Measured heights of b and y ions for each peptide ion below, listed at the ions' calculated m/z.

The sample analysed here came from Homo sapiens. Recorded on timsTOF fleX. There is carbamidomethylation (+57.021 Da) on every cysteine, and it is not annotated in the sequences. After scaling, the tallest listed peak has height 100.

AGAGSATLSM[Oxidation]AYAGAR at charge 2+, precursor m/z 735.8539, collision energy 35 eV
{755.350, 10} [y(7)]
{842.383, 26} [y(8)]
{863.393, 32} [b(10)]
{934.430, 42} [b(11)]
{955.467, 66} [y(9)]
{1056.514, 100} [y(10)]
{1097.493, 23} [b(12)]
{1127.551, 32} [y(11)]

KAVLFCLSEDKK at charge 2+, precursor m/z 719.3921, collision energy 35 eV
{832.475, 51} [b(7)]
{879.424, 18} [y(7)]
{919.507, 42} [b(8)]
{1026.492, 70} [y(8)]
{1048.550, 100} [b(9)]
{1139.577, 68} [y(9)]

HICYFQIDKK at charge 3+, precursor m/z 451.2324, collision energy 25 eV
{551.273, 91} [y(8)^2]
{603.292, 77} [b(9)^2]
{778.446, 100} [y(6)]
{941.509, 66} [y(7)]
{962.455, 40} [b(7)]
{1077.482, 71} [b(8)]

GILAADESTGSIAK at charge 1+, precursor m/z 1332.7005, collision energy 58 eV
{858.420, 53} [b(9)]
{907.437, 55} [y(9)]
{915.442, 78} [b(10)]
{978.474, 52} [y(10)]
{1002.474, 100} [b(11)]
{1049.511, 22} [y(11)]
{1115.558, 84} [b(12)]
{1186.595, 78} [b(13)]